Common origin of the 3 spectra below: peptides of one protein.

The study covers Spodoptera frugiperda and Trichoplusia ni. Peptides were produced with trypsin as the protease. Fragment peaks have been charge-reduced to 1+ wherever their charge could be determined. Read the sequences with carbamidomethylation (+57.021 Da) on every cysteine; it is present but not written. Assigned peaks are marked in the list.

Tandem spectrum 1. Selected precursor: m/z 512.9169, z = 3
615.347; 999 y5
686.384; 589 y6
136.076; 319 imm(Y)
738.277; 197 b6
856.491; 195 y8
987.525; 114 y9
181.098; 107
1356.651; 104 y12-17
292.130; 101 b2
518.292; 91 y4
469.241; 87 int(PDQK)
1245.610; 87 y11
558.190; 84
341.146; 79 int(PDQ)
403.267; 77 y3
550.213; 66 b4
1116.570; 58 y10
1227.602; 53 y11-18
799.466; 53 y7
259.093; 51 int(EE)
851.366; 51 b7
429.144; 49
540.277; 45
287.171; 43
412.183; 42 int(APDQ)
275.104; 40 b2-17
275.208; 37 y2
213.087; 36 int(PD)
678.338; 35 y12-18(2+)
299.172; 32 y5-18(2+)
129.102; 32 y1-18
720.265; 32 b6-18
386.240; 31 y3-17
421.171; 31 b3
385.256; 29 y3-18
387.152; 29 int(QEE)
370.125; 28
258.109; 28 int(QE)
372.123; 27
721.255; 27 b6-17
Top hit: YQEEMGIAPDQKK
Confidence in the match: firm

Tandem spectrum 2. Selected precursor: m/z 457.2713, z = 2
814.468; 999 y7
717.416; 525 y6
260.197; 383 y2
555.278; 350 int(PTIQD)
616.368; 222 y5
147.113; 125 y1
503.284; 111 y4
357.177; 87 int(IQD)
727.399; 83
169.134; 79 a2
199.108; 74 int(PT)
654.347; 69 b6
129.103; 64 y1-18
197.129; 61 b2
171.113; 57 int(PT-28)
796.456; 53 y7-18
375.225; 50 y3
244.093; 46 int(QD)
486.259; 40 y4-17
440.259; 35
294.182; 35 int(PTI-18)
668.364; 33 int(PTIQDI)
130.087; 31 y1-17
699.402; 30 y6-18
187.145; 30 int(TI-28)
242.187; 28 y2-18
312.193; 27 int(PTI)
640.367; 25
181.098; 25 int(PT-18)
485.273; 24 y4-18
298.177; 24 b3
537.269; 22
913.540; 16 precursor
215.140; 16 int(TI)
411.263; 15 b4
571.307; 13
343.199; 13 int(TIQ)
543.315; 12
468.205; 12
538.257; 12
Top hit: VPTIQDIK
Confidence in the match: firm

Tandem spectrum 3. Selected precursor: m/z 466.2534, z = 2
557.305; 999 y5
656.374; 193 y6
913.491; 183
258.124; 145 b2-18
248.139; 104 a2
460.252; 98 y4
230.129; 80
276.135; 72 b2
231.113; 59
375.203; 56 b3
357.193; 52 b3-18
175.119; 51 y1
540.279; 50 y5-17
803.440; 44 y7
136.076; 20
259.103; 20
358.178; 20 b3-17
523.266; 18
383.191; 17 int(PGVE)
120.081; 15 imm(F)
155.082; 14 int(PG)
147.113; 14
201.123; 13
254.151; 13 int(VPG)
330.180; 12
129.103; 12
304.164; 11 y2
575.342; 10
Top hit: QFVPGVER
Confidence in the match: firm

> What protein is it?
Elongation factor G, mitochondrial (LOC113501033, A0A7E5WAX9, Trichoplusia ni).

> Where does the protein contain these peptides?
VPTIQDIK (269-276), QFVPGVER (576-583), YQEEMGIAPDQKK (730-742).

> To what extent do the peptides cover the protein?
29 of the 746 residues, or 4%.